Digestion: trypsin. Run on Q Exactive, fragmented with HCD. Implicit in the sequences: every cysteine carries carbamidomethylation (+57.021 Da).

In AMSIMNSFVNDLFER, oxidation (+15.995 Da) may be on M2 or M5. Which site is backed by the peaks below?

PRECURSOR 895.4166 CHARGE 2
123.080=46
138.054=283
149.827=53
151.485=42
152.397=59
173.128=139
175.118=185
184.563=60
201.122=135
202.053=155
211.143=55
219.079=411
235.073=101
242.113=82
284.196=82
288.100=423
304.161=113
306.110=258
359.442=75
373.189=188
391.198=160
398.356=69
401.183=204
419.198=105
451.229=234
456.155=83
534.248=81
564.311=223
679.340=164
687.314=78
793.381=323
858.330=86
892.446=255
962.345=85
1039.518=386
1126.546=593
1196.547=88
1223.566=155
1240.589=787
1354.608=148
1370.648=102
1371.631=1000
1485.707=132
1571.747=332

Ion evidence (b2 at 219.079, y11 at 1371.631 and y13 at 1571.747) fits M2, not M5. It is on M2, making the peptide AM[Oxidation]SIMNSFVNDLFER.

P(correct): 99%
Marked peaks: 1371.631 = y11; 1240.589 = y10; 1126.546 = y9; 288.100 = b3-H2O; 219.079 = b2; 1039.518 = y8; 1571.747 = y13; 793.381 = y6; 306.110 = b3; 892.446 = y7; 451.229 = y3; 564.311 = y4; 401.183 = b4-H2O; 175.118 = y1; 679.340 = y5; 391.198 = a4; 1223.566 = y10-NH3; 1354.608 = y11-NH3; 173.128 = internal SI-CO; 201.122 = internal SI; 304.161 = y2; 419.198 = b4; 235.073 = internal M[Oxidation]S; 242.113 = b3-CH4SO; 687.314 = b7-CH4SO